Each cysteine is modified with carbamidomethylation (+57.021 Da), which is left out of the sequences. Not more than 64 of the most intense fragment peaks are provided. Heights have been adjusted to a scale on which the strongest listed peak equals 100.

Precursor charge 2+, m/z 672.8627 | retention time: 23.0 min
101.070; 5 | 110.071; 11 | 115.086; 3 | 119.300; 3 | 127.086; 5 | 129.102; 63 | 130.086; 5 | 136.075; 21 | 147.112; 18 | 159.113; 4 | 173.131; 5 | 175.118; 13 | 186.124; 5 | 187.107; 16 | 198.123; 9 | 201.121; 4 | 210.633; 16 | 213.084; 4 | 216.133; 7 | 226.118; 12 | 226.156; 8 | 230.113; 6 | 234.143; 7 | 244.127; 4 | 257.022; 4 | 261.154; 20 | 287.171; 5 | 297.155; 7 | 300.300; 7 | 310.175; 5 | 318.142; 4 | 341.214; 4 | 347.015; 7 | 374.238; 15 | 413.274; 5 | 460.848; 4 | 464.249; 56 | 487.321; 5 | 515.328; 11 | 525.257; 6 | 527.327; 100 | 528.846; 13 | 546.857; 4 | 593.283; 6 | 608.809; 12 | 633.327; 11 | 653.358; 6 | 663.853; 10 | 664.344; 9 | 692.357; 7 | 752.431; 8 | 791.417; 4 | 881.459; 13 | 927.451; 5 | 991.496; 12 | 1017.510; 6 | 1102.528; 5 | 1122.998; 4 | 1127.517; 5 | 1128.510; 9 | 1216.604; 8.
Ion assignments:
| m/z | ion |
|---|---|
| 147.112 | y1 |
| 310.175 | y2 |
| 464.249 | y4 |
| 593.283 | y5 |
| 692.357 | y6 |
| 791.417 | y7 |
| 991.496 | y9 |
| 1216.604 | y11 |
| 608.809 | y11^2+ |
| 226.156 | b2 |
| 653.358 | b6 |
| 752.431 | b7 |
| 881.459 | b8 |
| 129.102 | y1-H2O |
| 130.086 | y1-NH3 |
| 1102.528 | y10-NH3 |
| 1017.510 | b10-H2O |
| 663.853 | prec-H2O^2+ |
| 664.344 | prec-NH3^2+ |
| 297.155 | int. PQA |
| 318.142 | int. PGY |
| 101.070 | imm(Q) |
| 136.075 | imm(Y) |
Putative IDs:
1) KPQAEVVEPGYK, 99%
Modifications: none; Chemical formula: C61H97N15O19; Calculated mass: 1343.7085 Da; Precursor error: +1.7 ppm; Intensity explained: 44%; Bond coverage: 9 of 11; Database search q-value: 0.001; Residues whose order the peaks leave open: A4-E5, P9-G10

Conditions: The enzyme used for digestion was trypsin. For these measurements the instrument was Q Exactive HF-X.